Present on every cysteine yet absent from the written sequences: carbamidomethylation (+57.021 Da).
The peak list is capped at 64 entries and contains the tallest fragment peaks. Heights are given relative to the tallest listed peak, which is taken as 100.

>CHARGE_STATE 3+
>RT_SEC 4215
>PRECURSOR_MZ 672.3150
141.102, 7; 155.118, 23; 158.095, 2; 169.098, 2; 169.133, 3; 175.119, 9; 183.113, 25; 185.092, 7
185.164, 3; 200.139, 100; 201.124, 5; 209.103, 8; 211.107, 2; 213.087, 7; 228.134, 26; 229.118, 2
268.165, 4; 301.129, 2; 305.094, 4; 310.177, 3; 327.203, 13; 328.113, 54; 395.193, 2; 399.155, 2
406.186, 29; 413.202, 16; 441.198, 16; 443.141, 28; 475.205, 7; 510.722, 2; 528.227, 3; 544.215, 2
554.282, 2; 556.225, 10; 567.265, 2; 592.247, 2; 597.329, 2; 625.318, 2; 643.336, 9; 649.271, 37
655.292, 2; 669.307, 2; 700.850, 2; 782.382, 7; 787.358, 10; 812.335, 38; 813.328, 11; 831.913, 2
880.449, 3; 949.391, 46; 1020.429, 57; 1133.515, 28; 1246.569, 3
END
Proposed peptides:
1. NLVDPDDIIAHYGADCAR 99%
PTMs: only the fixed ones; Molecular formula: C85H131N25O30S; Calculated monoisotopic mass: 2013.9214 Da; Mass error: +0.9 ppm; Matched intensity: 79%; Cleavages seen: 11 of 17; Residues the ladder does not order: N1-L2, P5-I8, A14-D15, C16-A17
Peak labels: y1-17 at 158.095 | y1 at 175.119 | DP-28 internal at 185.092 | a2 at 200.139 | DI-28 internal at 201.124 | AH internal at 209.103 | b2-17 at 211.107 | DP internal at 213.087 | b2 at 228.134 | DI internal at 229.118 | HY internal at 301.129 | b3-17 at 310.177 | b3 at 327.203 | DPD internal at 328.113 | y3 at 406.186 | PDDI internal at 441.198 | DPDD internal at 443.141 | y8(2+) at 475.205 | y9(2+) at 510.722 | PDDII internal at 554.282 | y10(2+) at 567.265 | y5 at 592.247 | PDDIIA internal at 625.318 | y6 at 649.271 | y14(2+) at 787.358 | y7 at 812.335 | y8 at 949.391 | y9 at 1020.429 | y10 at 1133.515

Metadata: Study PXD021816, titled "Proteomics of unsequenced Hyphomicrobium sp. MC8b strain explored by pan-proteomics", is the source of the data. The sample was prepared from Hyphomicrobium sp. MC8b. Conditions of this sample: strain: MC8b; material: cells; medium: mineral minimal medium; time: exponential phase; genome: PRJEB40967. The protease here was trypsin. Measured on Q Exactive HF.